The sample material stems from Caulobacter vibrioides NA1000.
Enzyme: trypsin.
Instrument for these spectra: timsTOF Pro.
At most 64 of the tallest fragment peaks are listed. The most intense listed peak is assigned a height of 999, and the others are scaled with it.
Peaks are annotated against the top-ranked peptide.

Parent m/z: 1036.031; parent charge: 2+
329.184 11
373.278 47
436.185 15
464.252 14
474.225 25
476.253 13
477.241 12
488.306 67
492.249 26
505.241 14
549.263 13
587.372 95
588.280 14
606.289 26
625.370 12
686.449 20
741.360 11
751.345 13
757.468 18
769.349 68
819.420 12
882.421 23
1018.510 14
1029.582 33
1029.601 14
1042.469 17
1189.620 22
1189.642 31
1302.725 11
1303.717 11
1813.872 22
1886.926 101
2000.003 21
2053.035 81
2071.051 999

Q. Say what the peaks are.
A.
m/z 373.278: y3
m/z 488.306: y4
m/z 587.372: y5
m/z 686.449: y6
m/z 757.468: y7
m/z 1029.601: y10
m/z 1189.620: y11
m/z 1302.725: y12
m/z 1886.926: y18
m/z 2000.003: y19
m/z 329.184: b4
m/z 492.249: b5
m/z 549.263: b6
m/z 606.289: b7
m/z 769.349: b8
m/z 882.421: b9
m/z 1042.469: b10
m/z 588.280: b7-H2O
m/z 751.345: b8-H2O
m/z 464.252: a5
m/z 741.360: a8
m/z 2071.051: parent
m/z 1303.717: y12 M+1

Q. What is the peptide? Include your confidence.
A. ALGSYGGYLC(cam)GSQAVVDLLK (confidence 0.99)